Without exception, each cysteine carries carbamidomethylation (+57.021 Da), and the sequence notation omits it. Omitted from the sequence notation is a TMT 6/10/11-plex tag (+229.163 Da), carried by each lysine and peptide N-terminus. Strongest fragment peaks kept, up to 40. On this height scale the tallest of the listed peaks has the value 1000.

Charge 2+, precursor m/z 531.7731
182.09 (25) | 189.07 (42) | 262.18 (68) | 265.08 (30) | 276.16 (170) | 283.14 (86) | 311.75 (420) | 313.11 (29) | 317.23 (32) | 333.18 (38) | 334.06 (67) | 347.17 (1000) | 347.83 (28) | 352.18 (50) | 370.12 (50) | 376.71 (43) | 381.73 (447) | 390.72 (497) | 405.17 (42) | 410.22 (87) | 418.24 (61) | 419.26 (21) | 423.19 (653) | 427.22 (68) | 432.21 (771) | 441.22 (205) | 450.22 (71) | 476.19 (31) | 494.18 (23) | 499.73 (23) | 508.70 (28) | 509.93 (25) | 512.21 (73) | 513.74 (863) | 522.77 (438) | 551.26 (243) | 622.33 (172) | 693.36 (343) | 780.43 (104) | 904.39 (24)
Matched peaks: 182.09 (y(1)), 283.14 (y(2)), 370.12 (y(3)), 441.22 (y(4)), 512.21 (y(5)), 317.23 (b(1)), 551.26 (b(3)), 622.33 (b(4)), 311.75 (b(4) 2+), 693.36 (b(5)), 347.17 (b(5) 2+), 780.43 (b(6)), 390.72 (b(6) 2+), 265.08 (y(2)-H2O), 352.18 (y(3)-H2O), 494.18 (y(5)-H2O), 522.77 (p-H2O 2+)
ID: SPHAASTY
Assignment confidence: 99%
Mods: only the fixed ones; Theoretical neutral mass: 1061.5345 Da; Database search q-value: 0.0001; Observed mass: 1061.532 Da; Cleavage: one end was not made by the enzyme; Order not fixed by the main ion series: P2-H3

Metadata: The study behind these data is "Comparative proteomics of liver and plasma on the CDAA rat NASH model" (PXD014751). organism=Rattus norvegicus. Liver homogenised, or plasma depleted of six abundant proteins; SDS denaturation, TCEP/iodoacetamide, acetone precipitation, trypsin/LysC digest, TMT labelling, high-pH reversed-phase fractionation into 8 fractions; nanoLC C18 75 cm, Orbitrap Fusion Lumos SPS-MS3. Experimental condition: strain: Han Wistar (RjHan:WI); time: 12 weeks on diet; diet: CDAA and CSAA animals mixed in one TMT plex. Proteins were cut into peptides with trypsin. Data were collected with CID fragmentation on Orbitrap Fusion Lumos. Fragment m/z values are accurate only to about 0.5.